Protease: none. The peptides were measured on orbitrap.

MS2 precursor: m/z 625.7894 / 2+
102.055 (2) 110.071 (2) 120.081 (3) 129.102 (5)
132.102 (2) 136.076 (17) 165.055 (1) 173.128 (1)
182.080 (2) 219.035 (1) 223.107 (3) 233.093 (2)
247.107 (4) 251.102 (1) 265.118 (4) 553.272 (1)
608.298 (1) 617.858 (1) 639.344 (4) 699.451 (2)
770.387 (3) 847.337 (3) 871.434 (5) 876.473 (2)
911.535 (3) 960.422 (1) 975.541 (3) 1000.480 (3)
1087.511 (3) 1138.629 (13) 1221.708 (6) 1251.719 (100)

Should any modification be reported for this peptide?
No, none to report.

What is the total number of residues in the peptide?
10 residues in total.

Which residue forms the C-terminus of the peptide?
Y (tyrosine).

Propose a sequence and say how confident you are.
1) YSETMSTLRY	99%

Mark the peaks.
102.06 immonium E
136.08 immonium Y
182.08 y1
223.11 a2
233.09 b2-H2O
251.10 b2
639.34 y5
770.39 y6
871.43 y7
1000.48 y8
1087.51 y9